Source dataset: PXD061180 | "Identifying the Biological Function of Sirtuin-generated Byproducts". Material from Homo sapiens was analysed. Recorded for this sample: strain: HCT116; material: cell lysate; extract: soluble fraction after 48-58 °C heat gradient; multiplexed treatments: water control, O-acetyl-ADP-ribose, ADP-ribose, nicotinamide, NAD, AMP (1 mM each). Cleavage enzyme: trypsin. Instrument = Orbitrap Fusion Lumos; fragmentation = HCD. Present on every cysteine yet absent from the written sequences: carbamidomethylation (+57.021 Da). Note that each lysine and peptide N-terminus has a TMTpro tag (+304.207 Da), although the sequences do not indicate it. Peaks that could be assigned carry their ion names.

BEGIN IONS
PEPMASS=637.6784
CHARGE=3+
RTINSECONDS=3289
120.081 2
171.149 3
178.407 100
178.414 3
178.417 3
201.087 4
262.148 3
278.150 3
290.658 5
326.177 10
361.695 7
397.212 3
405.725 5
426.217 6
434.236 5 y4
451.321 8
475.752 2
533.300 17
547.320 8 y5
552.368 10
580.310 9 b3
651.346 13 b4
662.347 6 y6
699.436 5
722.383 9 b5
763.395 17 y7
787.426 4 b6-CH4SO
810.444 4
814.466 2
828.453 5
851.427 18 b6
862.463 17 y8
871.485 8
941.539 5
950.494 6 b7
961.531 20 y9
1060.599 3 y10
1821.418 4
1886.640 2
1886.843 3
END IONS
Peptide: AM(+15.99)GAAQ(+0.98)VVVTDLSATR
How sure: confident, 99%
Formula: C74[13C]7H140N20[15N]2O28S
Monoisotopic mass: 1910.0104 Da
Backbone bonds with an ion: 10 of 15
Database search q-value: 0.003
From protein: Sorbitol dehydrogenase (SORD, Q00796)
Protein positions: 194-209
Stretches of unproven order: A1-G3, S13-R16